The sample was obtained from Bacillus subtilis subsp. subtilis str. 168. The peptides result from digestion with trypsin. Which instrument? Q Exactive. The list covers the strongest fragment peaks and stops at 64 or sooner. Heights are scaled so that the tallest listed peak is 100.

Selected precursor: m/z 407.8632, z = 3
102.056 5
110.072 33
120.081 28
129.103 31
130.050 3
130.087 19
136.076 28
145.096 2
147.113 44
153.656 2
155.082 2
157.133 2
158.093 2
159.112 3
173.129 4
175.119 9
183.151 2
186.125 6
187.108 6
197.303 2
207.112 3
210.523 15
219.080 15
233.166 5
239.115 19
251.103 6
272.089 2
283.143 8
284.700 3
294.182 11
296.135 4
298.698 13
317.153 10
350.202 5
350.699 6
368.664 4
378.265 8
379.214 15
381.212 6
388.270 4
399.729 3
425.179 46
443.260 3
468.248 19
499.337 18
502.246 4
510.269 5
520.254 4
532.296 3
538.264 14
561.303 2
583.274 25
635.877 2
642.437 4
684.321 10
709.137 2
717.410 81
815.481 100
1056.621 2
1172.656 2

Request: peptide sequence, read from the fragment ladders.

For the precursor at m/z 407.8632 in charge state 3+, the neutral mass is 1220.568 Da.

From a start of water plus a proton (19.018), the y ions read from the C-terminal end:
y1 147.113: +128.095 = K
y2 294.182: +147.069 = F
y3 381.212: +87.030 = S
y4 468.248: +87.036 = S
y5 583.274: +115.026 = D
y6 684.321: +101.047 = T
MH+ minus the last y ion: 537.25 = a gap, left open

Starting from a proton (1.007), the b series reads from the N-terminus:
b2 239.115: +238.108 = a gap consistent with H + T
b3 296.135: +57.020 = G
b4 425.179: +129.044 = E
b5 538.264: +113.085 = L/I

Result: (238.108 Da)GELTDSSFK, incomplete where a mass is shown. Read L as L or I.

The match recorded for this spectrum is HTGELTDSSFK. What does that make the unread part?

Gap 238.108 -> HT (238.107)
Whole peptide: calculated 1220.567 Da, measured 1220.568.

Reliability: almost certain
Peak identities: b4 = 425.179 | y1 = 147.113 | H immonium = 110.072 | y1-H2O = 129.103 | F immonium = 120.081 | y5 = 583.274 | y1-NH3 = 130.087 | y4 = 468.248 | b2 = 239.115 | b5 = 538.264 | y2 = 294.182 | y6 = 684.321 | y3 = 381.212 | a5 = 510.269 | E immonium = 102.056 | b5-H2O = 520.254 | b7-H2O++ = 368.664 | b3 = 296.135